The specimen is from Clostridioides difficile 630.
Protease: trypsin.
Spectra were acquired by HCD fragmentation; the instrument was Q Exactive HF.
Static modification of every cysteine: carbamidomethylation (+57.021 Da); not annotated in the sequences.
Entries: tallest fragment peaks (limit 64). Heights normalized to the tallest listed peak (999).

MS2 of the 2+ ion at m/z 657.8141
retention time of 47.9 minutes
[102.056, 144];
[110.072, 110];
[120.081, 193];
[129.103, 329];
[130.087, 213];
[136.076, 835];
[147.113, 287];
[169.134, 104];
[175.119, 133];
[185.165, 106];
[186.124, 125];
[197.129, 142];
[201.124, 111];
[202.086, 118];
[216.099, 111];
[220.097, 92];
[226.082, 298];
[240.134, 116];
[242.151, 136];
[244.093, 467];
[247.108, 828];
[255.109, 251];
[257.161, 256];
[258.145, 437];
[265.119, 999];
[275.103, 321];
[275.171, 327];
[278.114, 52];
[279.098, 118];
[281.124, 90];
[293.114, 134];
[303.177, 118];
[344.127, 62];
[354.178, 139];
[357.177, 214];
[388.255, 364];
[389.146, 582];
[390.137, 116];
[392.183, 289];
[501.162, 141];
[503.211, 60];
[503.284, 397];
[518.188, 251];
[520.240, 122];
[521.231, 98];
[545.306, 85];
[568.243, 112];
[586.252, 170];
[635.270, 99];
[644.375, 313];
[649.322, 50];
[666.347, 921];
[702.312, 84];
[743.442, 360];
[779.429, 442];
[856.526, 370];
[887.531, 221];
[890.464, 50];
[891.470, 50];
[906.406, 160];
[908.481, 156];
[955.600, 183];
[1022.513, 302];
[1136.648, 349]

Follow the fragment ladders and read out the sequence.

Precursor at m/z 657.8141 and 2+, hence neutral mass 1313.614 Da.

y fragments, read from the C-terminus, starting with one water and one proton (19.018):
y1 147.113: +128.095 = K
y2 275.171: +128.058 = Q
y3 388.255: +113.084 = L/I
y4 503.284: +115.029 = D
y5 666.347: +163.063 = Y
y6 779.429: +113.082 = L/I
y7 908.481: +129.052 = E
y8 1022.513: +114.032 = N
MH+ exceeds the last y ion by 292.11, corresponding to a gap that could be E + Y

Partial sequence: [292.11]NELYDLQK. I and L are not distinguished.

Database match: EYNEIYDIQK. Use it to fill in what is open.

292.11 = EY (calculated 292.106)
The whole peptide comes to 1313.614 Da, against 1313.614 measured.

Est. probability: 0.99
Labelled peaks:
y1	147.113
y2	275.171
y3	388.255
y4	503.284
y5	666.347
y6	779.429
y7	908.481
y8	1022.513
b2	293.114
y1-H2O	129.103
y1-NH3	130.087
y2-H2O	257.161
y2-NH3	258.145
y5-NH3	649.322
y7-H2O	890.464
b2-H2O	275.103
b3-H2O	389.146
b3-NH3	390.137
b4-H2O	518.188
a1	102.056
a2	265.119
NE-CO internal	216.099
NE-H2O internal	226.082
IQ internal	242.151
NE internal	244.093
YN internal	278.114
YD internal	279.098
NEI internal	357.177
IYD internal	392.183
YNEI internal	520.240
immonium Y	136.076
y7-H2O isotope	891.470